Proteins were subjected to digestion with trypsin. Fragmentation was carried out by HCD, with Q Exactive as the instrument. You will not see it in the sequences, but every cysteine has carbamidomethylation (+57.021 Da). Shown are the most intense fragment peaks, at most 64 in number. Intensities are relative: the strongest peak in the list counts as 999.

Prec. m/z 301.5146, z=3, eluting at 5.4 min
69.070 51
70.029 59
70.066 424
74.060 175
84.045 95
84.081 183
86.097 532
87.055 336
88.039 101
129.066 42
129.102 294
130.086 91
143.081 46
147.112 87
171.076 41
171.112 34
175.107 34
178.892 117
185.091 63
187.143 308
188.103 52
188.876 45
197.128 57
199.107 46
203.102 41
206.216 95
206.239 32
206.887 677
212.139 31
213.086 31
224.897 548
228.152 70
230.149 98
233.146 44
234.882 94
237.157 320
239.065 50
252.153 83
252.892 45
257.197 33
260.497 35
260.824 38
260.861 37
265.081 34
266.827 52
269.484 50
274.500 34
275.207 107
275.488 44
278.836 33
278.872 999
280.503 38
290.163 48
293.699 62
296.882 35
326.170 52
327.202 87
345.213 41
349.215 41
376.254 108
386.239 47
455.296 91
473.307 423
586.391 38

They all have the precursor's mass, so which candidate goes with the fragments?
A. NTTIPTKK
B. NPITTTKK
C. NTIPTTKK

A, sequence NTTIPTKK. A count of matched b and y ions gives 8 for A, 4 for B and 4 for C.

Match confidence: firm
Interpreted peaks: 86.097 = immonium L/I; 70.066 = immonium P; 473.307 = y4; 87.055 = a1; 237.157 = y4(2+); 129.102 = y1-H2O; 84.081 = immonium K-NH3; 74.060 = y1(2+); 376.254 = y3; 275.207 = y2; 455.296 = y4-H2O; 130.086 = y1-NH3; 147.112 = y1; 327.202 = int(PTK); 228.152 = y4-H2O(2+); 293.699 = y5(2+); 188.103 = a2; 586.391 = y5; 257.197 = y2-H2O